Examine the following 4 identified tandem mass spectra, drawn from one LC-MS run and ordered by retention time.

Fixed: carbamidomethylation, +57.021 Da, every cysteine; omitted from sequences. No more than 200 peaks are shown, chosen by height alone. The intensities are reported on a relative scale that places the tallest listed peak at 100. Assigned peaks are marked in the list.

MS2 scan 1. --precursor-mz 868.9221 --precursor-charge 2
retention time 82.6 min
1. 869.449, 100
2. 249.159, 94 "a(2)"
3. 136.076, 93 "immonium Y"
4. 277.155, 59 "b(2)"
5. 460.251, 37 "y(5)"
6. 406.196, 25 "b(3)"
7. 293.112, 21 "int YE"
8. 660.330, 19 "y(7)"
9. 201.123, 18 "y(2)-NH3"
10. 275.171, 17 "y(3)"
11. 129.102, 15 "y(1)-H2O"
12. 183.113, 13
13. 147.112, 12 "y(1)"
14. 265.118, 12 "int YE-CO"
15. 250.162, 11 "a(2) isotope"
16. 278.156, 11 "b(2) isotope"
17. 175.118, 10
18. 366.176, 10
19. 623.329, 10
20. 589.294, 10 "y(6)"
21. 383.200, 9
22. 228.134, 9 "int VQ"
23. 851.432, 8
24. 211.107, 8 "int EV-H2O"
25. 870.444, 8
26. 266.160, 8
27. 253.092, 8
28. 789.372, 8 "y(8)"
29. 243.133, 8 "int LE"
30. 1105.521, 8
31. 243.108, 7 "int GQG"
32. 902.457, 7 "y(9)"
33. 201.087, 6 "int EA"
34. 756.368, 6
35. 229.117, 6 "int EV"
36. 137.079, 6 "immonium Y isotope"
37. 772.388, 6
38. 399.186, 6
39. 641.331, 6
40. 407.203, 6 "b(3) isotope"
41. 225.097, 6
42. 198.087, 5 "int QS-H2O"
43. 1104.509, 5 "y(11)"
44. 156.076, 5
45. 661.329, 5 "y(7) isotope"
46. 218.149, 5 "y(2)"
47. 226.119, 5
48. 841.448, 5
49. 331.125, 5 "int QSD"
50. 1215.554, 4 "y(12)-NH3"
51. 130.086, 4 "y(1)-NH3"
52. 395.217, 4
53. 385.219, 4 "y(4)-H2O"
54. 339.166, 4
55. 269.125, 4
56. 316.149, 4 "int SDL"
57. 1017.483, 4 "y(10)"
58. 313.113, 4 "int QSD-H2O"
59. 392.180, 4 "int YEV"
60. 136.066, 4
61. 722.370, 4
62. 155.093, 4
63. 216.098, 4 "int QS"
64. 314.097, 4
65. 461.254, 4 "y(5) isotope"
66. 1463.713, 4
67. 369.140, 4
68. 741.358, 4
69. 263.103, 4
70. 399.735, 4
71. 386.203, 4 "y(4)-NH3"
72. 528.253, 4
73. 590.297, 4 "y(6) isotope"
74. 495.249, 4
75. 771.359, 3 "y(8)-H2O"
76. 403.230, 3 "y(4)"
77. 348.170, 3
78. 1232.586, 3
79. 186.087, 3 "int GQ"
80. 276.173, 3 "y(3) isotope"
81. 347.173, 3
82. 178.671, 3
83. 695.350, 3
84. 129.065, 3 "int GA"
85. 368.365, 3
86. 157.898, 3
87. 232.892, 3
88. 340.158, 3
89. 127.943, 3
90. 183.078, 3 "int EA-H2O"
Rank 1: LYEVQSDLEAEGQGAK
Probability: 99%
Formula: C74H117N19O29
Precursor error: +1.8 ppm
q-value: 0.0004
Neutral mass: 1735.830 Da
Stretches of unproven order: L1-Y2, V4-Q5

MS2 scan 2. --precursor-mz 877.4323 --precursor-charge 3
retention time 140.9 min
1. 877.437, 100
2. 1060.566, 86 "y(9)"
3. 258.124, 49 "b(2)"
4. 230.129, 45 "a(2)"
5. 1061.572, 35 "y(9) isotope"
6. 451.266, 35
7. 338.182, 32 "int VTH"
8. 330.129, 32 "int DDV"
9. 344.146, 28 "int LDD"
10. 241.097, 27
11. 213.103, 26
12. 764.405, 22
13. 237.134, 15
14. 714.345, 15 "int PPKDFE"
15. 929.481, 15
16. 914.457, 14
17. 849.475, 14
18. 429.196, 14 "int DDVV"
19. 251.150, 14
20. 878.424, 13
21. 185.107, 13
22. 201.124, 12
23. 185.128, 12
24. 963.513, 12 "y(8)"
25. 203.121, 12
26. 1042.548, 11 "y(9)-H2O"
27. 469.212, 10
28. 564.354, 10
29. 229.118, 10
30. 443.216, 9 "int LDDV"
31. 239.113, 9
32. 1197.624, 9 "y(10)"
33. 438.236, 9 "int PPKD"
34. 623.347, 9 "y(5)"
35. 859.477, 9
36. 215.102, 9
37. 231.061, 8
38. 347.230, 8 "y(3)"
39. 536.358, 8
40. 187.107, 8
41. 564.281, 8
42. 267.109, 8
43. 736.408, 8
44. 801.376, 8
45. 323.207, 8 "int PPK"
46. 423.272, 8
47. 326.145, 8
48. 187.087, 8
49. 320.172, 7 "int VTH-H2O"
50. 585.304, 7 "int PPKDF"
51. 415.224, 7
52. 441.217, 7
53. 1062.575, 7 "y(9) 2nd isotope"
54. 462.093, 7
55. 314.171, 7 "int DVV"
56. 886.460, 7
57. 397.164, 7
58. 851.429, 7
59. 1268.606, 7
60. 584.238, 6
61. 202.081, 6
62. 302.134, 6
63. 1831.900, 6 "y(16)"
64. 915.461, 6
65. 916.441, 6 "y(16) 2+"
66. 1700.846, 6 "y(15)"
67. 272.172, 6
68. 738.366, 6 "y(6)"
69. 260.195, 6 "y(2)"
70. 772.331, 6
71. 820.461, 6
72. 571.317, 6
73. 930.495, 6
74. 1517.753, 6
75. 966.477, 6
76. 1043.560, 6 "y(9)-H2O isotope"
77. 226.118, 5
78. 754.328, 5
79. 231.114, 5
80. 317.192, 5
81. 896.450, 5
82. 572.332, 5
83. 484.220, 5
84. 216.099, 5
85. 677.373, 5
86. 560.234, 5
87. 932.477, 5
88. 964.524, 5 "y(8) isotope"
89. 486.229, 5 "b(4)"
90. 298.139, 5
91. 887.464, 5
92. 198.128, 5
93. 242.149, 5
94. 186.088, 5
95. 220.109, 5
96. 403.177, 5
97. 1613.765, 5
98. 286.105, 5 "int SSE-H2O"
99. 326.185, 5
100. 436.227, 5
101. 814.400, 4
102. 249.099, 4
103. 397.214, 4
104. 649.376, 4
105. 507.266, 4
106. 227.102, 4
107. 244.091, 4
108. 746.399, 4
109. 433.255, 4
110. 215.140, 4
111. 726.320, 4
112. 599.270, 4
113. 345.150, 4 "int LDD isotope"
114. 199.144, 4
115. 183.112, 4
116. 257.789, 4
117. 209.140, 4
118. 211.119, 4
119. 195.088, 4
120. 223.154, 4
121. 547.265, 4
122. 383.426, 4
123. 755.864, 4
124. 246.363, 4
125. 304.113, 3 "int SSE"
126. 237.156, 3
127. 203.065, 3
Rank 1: WALDDVVMSSEVTHPPKDFESLK
Probability: 99%
Formula: C118H180N28O38S
Precursor error: +0.6 ppm
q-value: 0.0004
Neutral mass: 2629.275 Da
Stretches of unproven order: W1-A2, L3-D4, D5-V7, S9-T13, P16-K17, F19-E20, L22-K23

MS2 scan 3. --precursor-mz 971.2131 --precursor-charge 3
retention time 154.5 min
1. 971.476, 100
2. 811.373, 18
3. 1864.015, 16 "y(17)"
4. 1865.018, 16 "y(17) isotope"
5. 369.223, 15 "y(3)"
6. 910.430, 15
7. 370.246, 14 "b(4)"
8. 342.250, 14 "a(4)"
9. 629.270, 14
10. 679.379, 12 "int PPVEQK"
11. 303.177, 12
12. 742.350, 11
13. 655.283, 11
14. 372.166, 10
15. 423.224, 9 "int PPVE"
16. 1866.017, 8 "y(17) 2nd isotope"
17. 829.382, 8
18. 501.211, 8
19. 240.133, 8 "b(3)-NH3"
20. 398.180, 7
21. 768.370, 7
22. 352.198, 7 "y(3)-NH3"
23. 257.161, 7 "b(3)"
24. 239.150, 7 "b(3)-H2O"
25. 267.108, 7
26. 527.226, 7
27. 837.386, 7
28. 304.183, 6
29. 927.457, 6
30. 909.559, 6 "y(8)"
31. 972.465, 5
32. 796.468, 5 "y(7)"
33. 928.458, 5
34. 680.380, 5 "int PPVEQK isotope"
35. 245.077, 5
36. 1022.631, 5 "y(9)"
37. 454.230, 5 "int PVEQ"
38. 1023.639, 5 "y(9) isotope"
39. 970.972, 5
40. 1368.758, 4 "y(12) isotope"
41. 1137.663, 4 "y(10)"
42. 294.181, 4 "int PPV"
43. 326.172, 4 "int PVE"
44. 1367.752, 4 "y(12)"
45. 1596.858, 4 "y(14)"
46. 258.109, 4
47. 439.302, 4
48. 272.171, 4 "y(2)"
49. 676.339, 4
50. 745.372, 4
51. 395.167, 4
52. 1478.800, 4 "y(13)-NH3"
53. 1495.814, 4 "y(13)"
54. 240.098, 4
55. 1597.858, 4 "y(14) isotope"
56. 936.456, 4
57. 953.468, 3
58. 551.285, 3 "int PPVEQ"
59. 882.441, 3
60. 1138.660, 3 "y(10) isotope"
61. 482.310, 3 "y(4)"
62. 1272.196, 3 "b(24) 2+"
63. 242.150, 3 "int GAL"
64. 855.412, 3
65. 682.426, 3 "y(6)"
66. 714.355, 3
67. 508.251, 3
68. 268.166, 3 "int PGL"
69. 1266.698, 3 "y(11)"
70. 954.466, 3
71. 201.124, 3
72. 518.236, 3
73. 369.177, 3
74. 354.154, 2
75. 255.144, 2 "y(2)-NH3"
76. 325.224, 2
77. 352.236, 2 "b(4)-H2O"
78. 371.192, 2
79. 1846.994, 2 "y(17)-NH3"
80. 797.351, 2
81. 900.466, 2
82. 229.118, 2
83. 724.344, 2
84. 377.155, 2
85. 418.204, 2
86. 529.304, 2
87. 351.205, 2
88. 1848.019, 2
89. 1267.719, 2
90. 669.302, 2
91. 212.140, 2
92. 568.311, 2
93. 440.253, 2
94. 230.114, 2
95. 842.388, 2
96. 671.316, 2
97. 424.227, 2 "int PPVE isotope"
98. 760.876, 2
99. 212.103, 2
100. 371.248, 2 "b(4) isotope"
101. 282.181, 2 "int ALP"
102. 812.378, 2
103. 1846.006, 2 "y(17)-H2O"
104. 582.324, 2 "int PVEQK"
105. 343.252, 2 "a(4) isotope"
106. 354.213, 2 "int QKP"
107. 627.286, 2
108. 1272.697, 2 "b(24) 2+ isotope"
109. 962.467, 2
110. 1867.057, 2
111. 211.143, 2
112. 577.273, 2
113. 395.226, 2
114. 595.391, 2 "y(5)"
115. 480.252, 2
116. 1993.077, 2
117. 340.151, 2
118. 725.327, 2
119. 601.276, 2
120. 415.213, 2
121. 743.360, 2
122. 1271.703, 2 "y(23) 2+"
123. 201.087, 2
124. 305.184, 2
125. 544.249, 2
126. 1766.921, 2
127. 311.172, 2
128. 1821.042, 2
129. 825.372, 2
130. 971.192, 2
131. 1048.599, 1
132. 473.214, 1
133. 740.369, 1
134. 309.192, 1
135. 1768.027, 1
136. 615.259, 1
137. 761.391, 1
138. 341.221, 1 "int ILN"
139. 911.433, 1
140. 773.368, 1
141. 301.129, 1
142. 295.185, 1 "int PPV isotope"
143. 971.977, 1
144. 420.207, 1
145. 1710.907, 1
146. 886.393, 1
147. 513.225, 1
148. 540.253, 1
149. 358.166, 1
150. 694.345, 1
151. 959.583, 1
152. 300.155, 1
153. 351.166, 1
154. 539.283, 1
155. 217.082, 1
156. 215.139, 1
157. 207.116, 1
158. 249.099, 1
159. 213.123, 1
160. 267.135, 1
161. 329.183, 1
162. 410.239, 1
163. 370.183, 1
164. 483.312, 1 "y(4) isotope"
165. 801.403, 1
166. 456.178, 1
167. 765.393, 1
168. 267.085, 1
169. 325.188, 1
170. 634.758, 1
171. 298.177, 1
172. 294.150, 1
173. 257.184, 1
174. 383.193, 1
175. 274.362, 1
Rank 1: KGALPPVEQKPGLTQTEDILNSILPPR
Probability: 99%
Formula: C130H219N35O40
Precursor error: -0.1 ppm
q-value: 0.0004
Neutral mass: 2910.617 Da
Stretches of unproven order: K1-A3, P5-K10, P11-L13, P26-R27

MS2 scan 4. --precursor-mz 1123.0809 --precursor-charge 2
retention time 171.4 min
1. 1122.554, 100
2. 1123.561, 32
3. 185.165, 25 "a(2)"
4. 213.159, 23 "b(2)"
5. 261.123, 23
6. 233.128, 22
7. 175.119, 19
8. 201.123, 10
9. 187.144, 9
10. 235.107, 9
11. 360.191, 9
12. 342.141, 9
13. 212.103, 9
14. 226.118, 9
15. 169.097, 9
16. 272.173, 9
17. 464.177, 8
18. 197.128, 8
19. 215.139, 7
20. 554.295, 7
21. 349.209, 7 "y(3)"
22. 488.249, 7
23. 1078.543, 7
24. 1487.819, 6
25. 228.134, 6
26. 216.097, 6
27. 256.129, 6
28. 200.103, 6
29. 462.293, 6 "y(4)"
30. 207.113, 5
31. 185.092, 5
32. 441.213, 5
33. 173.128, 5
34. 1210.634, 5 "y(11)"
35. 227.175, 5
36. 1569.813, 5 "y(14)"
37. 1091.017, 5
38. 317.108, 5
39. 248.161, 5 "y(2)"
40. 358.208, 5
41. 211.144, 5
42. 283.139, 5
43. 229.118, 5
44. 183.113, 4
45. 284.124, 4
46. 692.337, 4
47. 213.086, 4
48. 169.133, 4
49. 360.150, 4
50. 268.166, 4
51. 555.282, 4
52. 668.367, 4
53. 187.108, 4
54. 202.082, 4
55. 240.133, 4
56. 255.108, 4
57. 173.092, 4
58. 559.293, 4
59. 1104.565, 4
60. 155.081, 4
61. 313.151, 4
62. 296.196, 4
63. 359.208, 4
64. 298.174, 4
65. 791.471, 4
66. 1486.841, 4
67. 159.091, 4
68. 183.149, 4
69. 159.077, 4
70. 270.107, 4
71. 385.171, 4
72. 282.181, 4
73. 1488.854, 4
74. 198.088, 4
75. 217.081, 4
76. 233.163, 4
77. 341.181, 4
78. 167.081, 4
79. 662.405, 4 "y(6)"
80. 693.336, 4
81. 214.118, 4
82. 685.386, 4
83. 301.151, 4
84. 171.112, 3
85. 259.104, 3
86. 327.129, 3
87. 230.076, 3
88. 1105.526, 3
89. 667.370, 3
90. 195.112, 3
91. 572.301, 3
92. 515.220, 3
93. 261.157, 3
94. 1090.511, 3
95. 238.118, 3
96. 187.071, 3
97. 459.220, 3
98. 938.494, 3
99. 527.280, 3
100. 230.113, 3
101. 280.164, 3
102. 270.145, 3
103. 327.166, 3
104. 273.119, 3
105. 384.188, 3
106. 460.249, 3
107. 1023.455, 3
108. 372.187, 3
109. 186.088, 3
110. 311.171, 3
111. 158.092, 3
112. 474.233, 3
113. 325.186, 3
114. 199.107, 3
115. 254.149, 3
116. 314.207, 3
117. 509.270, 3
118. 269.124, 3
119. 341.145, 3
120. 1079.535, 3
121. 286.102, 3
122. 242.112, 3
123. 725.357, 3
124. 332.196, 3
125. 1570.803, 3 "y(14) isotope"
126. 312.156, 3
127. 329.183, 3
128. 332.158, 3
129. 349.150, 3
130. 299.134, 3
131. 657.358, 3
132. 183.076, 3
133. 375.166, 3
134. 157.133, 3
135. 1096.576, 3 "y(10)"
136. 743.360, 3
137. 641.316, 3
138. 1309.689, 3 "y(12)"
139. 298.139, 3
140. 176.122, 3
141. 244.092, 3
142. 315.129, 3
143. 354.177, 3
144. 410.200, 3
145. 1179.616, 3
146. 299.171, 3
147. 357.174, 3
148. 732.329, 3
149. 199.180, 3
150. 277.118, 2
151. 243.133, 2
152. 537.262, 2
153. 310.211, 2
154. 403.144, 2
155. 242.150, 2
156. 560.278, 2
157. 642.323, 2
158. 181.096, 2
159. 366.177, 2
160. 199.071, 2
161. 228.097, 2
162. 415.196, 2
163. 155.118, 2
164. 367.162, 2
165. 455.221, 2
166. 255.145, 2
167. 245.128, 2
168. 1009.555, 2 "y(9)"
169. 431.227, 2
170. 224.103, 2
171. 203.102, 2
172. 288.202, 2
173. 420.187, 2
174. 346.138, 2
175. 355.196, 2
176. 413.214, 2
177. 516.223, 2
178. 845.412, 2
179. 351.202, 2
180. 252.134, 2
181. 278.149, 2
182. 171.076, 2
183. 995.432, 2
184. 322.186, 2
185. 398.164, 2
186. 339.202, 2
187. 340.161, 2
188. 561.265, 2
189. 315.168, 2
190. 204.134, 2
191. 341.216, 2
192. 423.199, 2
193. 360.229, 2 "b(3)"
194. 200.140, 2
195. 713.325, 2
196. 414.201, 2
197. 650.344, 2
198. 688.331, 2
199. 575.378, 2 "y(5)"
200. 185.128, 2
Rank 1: VIFSNDPYVNSAFESLLTTK
Probability: 90%
Formula: C103H157N23O33
Precursor error: +7.0 ppm
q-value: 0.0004
Neutral mass: 2244.147 Da
Stretches of unproven order: V1-I2, S4-D6, P7-Y8, A12-E14, T19-K20

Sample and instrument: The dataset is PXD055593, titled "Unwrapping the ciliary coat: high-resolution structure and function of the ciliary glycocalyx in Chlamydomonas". Sample source (organism): Chlamydomonas reinhardtii. Digestion enzyme: trypsin. Fragment spectra were generated by HCD and measured on Q Exactive HF.